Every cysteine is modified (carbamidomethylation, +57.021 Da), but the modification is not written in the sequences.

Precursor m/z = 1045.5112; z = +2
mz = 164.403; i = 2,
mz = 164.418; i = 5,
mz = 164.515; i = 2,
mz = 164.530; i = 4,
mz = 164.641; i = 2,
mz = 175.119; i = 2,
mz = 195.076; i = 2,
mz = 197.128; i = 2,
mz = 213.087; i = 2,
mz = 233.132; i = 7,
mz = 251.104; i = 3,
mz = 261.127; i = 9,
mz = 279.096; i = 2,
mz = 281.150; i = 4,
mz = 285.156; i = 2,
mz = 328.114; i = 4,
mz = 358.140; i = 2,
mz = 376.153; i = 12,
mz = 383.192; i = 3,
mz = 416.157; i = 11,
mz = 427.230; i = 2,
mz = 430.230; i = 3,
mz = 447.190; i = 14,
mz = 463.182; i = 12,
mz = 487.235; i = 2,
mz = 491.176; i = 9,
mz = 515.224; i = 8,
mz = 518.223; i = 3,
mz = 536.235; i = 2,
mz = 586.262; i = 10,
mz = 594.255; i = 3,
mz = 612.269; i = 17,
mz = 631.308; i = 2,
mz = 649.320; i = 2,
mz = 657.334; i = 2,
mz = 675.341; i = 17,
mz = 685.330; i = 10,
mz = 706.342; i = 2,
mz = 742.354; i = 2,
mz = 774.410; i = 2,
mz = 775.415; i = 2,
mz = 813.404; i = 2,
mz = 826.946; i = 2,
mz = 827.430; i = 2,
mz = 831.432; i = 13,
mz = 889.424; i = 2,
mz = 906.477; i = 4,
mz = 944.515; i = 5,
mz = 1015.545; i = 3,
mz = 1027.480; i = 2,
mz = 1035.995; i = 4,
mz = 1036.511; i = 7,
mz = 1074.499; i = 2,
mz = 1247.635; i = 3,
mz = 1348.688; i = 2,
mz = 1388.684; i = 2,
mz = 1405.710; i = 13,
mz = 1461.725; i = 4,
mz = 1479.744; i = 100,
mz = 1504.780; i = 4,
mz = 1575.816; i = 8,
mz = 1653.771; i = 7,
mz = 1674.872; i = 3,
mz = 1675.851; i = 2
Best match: YDHVAVGTGTMQQNQSLIK
Confidence: 90%
Chemical formula: C89H144N26O30S
Calculated monoisotopic mass: 2089.0262 Da
Mass error: -8.8 ppm
Intensity explained: 23%
Residues whose order the peaks leave open: Y1-D2, G9-K19
Peak annotations:
mz = 164.403; i = 2; assignment = ?,
mz = 164.418; i = 5; assignment = ?,
mz = 164.515; i = 2; assignment = ?,
mz = 164.530; i = 4; assignment = ?,
mz = 164.641; i = 2; assignment = ?,
mz = 175.119; i = 2; assignment = ?,
mz = 195.076; i = 2; assignment = ?,
mz = 197.128; i = 2; assignment = ?,
mz = 213.087; i = 2; assignment = ?,
mz = 233.132; i = 7; assignment = ?,
mz = 251.104; i = 3; assignment = a(2),
mz = 261.127; i = 9; assignment = ?,
mz = 279.096; i = 2; assignment = b(2),
mz = 281.150; i = 4; assignment = ?,
mz = 285.156; i = 2; assignment = ?,
mz = 328.114; i = 4; assignment = ?,
mz = 358.140; i = 2; assignment = ?,
mz = 376.153; i = 12; assignment = ?,
mz = 383.192; i = 3; assignment = ?,
mz = 416.157; i = 11; assignment = b(3),
mz = 427.230; i = 2; assignment = ?,
mz = 430.230; i = 3; assignment = ?,
mz = 447.190; i = 14; assignment = ?,
mz = 463.182; i = 12; assignment = ?,
mz = 487.235; i = 2; assignment = ?,
mz = 491.176; i = 9; assignment = ?,
mz = 515.224; i = 8; assignment = b(4),
mz = 518.223; i = 3; assignment = ?,
mz = 536.235; i = 2; assignment = ?,
mz = 586.262; i = 10; assignment = b(5),
mz = 594.255; i = 3; assignment = ?,
mz = 612.269; i = 17; assignment = ?,
mz = 631.308; i = 2; assignment = ?,
mz = 649.320; i = 2; assignment = ?,
mz = 657.334; i = 2; assignment = a(6),
mz = 675.341; i = 17; assignment = ?,
mz = 685.330; i = 10; assignment = b(6),
mz = 706.342; i = 2; assignment = ?,
mz = 742.354; i = 2; assignment = b(7),
mz = 774.410; i = 2; assignment = ?,
mz = 775.415; i = 2; assignment = ?,
mz = 813.404; i = 2; assignment = ?,
mz = 826.946; i = 2; assignment = ?,
mz = 827.430; i = 2; assignment = ?,
mz = 831.432; i = 13; assignment = ?,
mz = 889.424; i = 2; assignment = ?,
mz = 906.477; i = 4; assignment = y(17) 2+,
mz = 944.515; i = 5; assignment = ?,
mz = 1015.545; i = 3; assignment = ?,
mz = 1027.480; i = 2; assignment = ?,
mz = 1035.995; i = 4; assignment = ?,
mz = 1036.511; i = 7; assignment = precursor-H2O 2+,
mz = 1074.499; i = 2; assignment = ?,
mz = 1247.635; i = 3; assignment = y(11),
mz = 1348.688; i = 2; assignment = y(12),
mz = 1388.684; i = 2; assignment = y(13)-NH3,
mz = 1405.710; i = 13; assignment = y(13),
mz = 1461.725; i = 4; assignment = ?,
mz = 1479.744; i = 100; assignment = ?,
mz = 1504.780; i = 4; assignment = y(14),
mz = 1575.816; i = 8; assignment = y(15),
mz = 1653.771; i = 7; assignment = ?,
mz = 1674.872; i = 3; assignment = y(16),
mz = 1675.851; i = 2; assignment = ?

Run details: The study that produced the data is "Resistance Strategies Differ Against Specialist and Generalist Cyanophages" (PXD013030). Experimental condition: organism: Synechococcus; treatment: cyanophage infection. Digested with trypsin. Run on Q Exactive, fragmented with HCD.